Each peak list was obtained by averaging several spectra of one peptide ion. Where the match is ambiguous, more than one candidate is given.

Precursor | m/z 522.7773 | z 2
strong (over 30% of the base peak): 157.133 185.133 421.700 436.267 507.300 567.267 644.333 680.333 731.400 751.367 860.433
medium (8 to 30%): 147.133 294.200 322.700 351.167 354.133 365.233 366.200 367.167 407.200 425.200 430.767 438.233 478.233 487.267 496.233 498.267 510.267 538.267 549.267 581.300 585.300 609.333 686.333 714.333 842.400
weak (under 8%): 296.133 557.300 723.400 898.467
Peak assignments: 157.133 is a2, 185.133 is b2, 365.233 is y3, 366.200 is y7^2, 421.700 is y8-H2O^2, 436.267 is y4, 487.267 is y9^2, 507.300 is y5, 510.267 is a5, 538.267 is b5, 644.333 is y6, 680.333 is b7, 714.333 is y7-NH3, 731.400 is y7, 751.367 is b8, 842.400 is y8-H2O, 860.433 is y8, 898.467 is b9
Proposed sequence: ALESHAAAFK
Conf.: 99%
Alternatives: nothing close
Modifications: none
Molecular formula: C47H73N13O14
Calculated mass: 1043.5400 Da
Intensity explained: 64%
Backbone bonds with an ion: 9 of 9
Organism: Rattus norvegicus

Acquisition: Sample: Rattus norvegicus. Precursor fragmentation: CID.